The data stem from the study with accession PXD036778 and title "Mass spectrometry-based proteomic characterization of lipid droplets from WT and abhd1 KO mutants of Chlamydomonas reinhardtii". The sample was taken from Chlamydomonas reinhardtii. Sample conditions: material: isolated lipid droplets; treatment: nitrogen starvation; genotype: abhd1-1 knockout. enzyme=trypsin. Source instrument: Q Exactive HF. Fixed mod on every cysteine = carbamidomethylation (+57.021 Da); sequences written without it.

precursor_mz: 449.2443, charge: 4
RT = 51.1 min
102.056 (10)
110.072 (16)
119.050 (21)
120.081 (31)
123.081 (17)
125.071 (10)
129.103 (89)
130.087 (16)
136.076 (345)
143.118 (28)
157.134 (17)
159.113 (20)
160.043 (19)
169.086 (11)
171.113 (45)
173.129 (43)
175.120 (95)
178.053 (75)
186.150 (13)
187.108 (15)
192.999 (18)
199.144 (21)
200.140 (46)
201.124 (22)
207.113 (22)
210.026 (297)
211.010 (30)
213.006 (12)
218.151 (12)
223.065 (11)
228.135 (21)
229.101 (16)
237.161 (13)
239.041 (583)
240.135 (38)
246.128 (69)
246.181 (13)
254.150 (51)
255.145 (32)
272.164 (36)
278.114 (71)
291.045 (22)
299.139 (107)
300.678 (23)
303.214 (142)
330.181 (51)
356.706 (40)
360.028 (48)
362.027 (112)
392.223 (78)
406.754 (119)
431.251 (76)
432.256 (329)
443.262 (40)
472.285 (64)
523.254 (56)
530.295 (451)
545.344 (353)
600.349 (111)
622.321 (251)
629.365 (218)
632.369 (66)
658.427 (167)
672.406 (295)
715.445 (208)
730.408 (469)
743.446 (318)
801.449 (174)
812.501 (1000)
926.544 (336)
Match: YYNLGEKNPGLIEKR (prob. 99%)
Modifications: none
Error: +0.5 ppm
Explained intensity: 40%
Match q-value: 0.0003
Source protein: Glycerol-3-phosphate acyltransferase (CHLRE_06g273250v5, H9CTH0)
Residues: 383-397
Taxon: Chlamydomonas reinhardtii
Measured neutral mass: 1792.948 Da
Order not fixed by the main ion series: Y1-K7
Identified fragments: 175.120 -> y_1; 303.214 -> y_2; 432.256 -> y_3; 545.344 -> y_4; 658.427 -> y_5; 715.445 -> y_6; 812.501 -> y_7; 406.754 -> y_7^2; 926.544 -> y_8; 299.139 -> a_2; 102.056 -> immonium E; 136.076 -> immonium Y